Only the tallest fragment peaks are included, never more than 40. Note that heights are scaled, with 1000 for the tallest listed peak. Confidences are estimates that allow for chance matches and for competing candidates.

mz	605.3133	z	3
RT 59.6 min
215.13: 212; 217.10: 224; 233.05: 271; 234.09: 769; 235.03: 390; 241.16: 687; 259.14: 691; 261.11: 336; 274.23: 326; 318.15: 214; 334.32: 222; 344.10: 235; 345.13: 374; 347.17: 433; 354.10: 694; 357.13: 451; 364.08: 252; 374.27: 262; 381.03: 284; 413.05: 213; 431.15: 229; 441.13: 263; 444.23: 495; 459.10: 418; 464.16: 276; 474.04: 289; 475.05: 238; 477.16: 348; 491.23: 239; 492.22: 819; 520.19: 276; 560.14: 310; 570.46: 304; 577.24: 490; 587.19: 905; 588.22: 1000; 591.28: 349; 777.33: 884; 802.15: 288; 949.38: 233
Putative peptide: M(+15.99)SEIIYNGLWFSPLK
Confidence in the match: 99%
Mods: oxidation on M1
Calculated mass: 1812.9120 Da
Bonds covered: 7 of 14
Protein: Argininosuccinate synthase (argG, O34347)
Location: 307-321
Species: Bacillus subtilis
Measured neutral mass: 1812.918 Da
Marked peaks:
215.13: 212 [?]; 217.10: 224 [b2-H2O]; 233.05: 271 [?]; 234.09: 769 [?]; 235.03: 390 [?]; 241.16: 687 [?]; 259.14: 691 [?]; 261.11: 336 [?]; 274.23: 326 [?]; 318.15: 214 [?]; 334.32: 222 [?]; 344.10: 235 [?]; 345.13: 374 [?]; 347.17: 433 [?]; 354.10: 694 [?]; 357.13: 451 [y3]; 364.08: 252 [b3]; 374.27: 262 [?]; 381.03: 284 [?]; 413.05: 213 [?]; 431.15: 229 [?]; 441.13: 263 [?]; 444.23: 495 [y4]; 459.10: 418 [b4-H2O]; 464.16: 276 [?]; 474.04: 289 [y8++]; 475.05: 238 [?]; 477.16: 348 [b4]; 491.23: 239 [?]; 492.22: 819 [?]; 520.19: 276 [?]; 560.14: 310 [?]; 570.46: 304 [?]; 577.24: 490 [?]; 587.19: 905 [?]; 588.22: 1000 [?]; 591.28: 349 [y5]; 777.33: 884 [y6]; 802.15: 288 [?]; 949.38: 233 [?]

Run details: The sample material stems from Bacillus subtilis subsp. subtilis NCIB 3610 = ATCC 6051 = DSM 10. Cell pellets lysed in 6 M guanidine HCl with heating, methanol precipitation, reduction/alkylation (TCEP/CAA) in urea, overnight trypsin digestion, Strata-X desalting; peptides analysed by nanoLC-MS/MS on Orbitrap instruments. Recorded for this sample: strain: NCIB 3610; material: pellicle biofilm cells; time: 28 h. Digestion: trypsin. Fragmentation | HCD. Fragment masses are of low resolution, good to about 0.5 m/z.